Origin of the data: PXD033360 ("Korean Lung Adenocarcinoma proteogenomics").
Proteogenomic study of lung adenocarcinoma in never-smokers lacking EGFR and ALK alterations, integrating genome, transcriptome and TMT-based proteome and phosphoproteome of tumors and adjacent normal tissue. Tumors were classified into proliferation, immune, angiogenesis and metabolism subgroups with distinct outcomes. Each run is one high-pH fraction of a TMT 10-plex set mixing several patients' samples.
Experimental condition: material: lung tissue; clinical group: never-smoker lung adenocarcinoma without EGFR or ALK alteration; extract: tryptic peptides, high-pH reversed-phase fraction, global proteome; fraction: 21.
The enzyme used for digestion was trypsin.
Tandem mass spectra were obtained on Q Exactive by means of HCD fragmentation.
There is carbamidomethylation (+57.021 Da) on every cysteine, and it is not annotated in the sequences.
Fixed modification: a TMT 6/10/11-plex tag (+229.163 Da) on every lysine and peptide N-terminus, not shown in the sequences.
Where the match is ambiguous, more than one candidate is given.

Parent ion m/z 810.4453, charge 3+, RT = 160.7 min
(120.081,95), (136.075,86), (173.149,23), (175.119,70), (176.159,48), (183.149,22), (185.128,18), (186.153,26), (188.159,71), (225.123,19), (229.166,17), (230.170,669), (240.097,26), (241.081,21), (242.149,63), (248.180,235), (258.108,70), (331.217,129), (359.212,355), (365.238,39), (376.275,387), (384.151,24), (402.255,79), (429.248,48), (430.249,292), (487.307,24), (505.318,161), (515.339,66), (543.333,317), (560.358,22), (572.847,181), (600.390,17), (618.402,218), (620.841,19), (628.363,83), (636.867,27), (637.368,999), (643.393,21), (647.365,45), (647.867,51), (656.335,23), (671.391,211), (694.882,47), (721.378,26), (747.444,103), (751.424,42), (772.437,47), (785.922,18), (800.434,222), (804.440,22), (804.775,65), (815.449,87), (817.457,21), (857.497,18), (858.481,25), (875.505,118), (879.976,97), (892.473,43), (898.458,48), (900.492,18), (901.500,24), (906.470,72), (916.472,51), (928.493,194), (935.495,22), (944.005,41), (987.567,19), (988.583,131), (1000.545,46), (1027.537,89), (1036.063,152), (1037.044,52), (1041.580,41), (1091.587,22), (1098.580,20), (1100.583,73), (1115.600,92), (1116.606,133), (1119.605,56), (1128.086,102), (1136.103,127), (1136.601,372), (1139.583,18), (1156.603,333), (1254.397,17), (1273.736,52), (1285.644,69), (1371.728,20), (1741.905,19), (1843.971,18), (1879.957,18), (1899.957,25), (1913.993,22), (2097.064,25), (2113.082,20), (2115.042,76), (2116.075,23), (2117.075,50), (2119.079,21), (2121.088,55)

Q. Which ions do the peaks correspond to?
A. 185.128 int AL, 230.170 whole tag, 240.097 int QE-H2O, 242.149 int LQ, 258.108 int QE, 331.217 a(1), 359.212 b(1), 376.275 y(1), 402.255 a(2), 429.248 y(5)-H2O++, 430.249 b(2), 487.307 y(2)-H2O, 505.318 y(2), 515.339 a(3), 543.333 b(3), 572.847 y(7)++, 600.390 y(3)-H2O, 618.402 y(3), 628.363 y(8)-H2O++, 637.368 y(8)++, 643.393 a(4), 671.391 b(4), 694.882 y(9)++, 721.378 b(10)++, 747.444 y(4), 751.424 y(10)++, 772.437 a(5), 800.434 b(5), 804.440 p-H2O+++, 804.775 p-NH3+++, 815.449 y(11)++, 857.497 y(5)-H2O, 858.481 y(5)-NH3, 875.505 y(5), 879.976 y(12)++, 900.492 a(6), 906.470 b(13)++, 928.493 b(6), 935.495 y(13)-NH3++, 944.005 y(13)++, 988.583 y(6), 1000.545 y(14)++, 1027.537 b(15)++, 1036.063 y(15)++, 1041.580 b(7), 1139.583 b(8)-NH3, 1156.603 b(8), 1273.736 y(8), 1285.644 b(9), 1371.728 y(9)-NH3, 1741.905 y(12)-NH3

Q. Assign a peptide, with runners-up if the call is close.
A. EALQEQLDERLQELEK
Chance of being right: 0.99
Alternative assignments: none

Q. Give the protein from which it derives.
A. Golgin subfamily A member 4 (GOLGA4, Q13439), residues 317 to 332.

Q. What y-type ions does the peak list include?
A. y1, y2, y3, y4, y5, y6, y7, y8, y9, y10, y11, y12, y13, y14 and y15.